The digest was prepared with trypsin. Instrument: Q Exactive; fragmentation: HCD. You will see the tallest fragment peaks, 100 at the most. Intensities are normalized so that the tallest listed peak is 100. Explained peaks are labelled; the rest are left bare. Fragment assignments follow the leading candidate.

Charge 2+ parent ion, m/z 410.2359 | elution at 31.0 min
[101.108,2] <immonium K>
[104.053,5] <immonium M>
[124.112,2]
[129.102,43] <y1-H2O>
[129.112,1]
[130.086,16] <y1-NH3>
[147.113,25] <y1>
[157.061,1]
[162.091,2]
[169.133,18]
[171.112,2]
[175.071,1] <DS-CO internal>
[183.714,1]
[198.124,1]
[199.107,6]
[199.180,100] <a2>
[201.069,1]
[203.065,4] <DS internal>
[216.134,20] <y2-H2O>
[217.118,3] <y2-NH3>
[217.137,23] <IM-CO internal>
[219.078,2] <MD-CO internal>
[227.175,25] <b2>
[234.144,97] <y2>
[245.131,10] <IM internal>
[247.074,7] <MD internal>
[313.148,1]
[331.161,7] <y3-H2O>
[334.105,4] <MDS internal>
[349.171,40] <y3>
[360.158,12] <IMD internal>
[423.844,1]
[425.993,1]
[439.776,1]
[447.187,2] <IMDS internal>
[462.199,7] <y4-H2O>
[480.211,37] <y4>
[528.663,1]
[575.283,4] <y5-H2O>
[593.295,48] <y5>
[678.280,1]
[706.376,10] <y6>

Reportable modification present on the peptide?
None.

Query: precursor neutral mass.
Using (m/z − 1.00728) × 2, the mass is 818.457 Da.

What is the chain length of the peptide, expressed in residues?
7 residues.

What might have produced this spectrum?
IIIMDSK
Est. probability: 99%

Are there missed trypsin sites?
No missed sites.

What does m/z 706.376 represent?
The peak at m/z 706.376 is the ion y6, which here means the last 6 residues (IIMDSK), charge 1+.

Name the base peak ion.
m/z 199.180 = a2; the first 2 residues (II), charge 1+, minus CO.

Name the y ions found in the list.
y1, y2, y3, y4, y5 and y6.